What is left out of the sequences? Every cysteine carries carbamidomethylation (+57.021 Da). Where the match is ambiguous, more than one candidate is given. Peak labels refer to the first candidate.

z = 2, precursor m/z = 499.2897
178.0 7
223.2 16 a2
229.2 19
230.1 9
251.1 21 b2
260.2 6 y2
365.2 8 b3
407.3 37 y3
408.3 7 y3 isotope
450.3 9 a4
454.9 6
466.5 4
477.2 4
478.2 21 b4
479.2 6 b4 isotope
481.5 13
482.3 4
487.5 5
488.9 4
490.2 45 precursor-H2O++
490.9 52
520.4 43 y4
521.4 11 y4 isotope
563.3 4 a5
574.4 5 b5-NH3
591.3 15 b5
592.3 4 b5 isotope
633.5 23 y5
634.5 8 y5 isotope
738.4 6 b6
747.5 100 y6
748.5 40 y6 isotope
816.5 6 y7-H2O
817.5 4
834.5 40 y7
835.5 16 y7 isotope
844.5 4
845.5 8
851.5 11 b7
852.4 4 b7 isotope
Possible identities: {"YSNLIFLK": "99%"}
Chemical formula: C49H76N10O12; Calculated monoisotopic mass: 996.5644 Da; Mass error: +0.4 ppm; Share of listed intensity explained: 78%; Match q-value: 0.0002

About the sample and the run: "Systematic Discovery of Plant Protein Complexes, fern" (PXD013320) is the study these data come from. In terms of species, the sample is from Ceratopteris richardii. The sample: run type: fraction series; material: frond extract; extract: native extract, size exclusion chromatography. The enzyme used for digestion was trypsin. Instrument used: Orbitrap Fusion. Fragment tolerance: 0.5 m/z.